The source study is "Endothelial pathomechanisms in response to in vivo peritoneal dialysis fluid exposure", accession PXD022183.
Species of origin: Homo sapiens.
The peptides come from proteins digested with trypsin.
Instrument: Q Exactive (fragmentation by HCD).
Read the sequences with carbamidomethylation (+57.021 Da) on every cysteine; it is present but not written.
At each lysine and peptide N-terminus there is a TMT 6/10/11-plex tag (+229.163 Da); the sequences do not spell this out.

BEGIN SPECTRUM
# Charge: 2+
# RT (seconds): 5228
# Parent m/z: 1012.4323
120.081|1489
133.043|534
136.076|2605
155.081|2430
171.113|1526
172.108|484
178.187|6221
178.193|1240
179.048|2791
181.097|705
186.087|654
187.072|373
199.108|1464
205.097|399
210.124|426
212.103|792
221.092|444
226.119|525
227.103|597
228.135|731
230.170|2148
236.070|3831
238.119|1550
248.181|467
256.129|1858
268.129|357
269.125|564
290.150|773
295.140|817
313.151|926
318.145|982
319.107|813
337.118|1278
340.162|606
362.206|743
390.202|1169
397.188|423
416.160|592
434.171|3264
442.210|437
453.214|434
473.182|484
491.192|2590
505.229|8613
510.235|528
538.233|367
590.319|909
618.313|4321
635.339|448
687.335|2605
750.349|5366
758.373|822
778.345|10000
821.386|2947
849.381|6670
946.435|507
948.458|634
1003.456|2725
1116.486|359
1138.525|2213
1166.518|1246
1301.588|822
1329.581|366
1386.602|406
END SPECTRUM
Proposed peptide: CDLCAPGYYGFGPTGC (0.99)
Mods: only the fixed ones; Chemical formula: C85[13C]4H127N20[15N]O27S3; Theoretical neutral mass: 2022.8477 Da; Source protein: Laminin subunit beta-2 (LAMB2, P55268); Protein's organism: Homo sapiens; Cleavage: one end was not made by the enzyme; Residues the ladder does not order: none
Assignments: 179.048 (y1), 236.070 (y2), 337.118 (y3), 434.171 (y4), 491.192 (y5), 390.202 (b1), 505.229 (b2), 618.313 (b3), 778.345 (b4), 849.381 (b5), 946.435 (b6), 1003.456 (b7), 1166.518 (b8), 1329.581 (b9), 1386.602 (b10), 319.107 (y3-H2O), 416.160 (y4-H2O), 473.182 (y5-H2O), 362.206 (a1), 590.319 (a3), 750.349 (a4), 821.386 (a5), 1138.525 (a8), 1301.588 (a9), 155.081 (PG internal), 171.113 (PT-CO internal), 181.097 (PT-H2O internal), 199.108 (PT internal), 205.097 (GF internal), 221.092 (GY internal), 226.119 (APG internal), 238.119 (GPT-H2O internal), 256.129 (GPT internal), 313.151 (GPTG internal), 318.145 (PGY internal), 442.210 (LCAP internal), 538.233 (PGYYG internal), 120.081 (imm(F)), 133.043 (imm(C(cam))), 136.076 (imm(Y)), 230.170 (intact tag)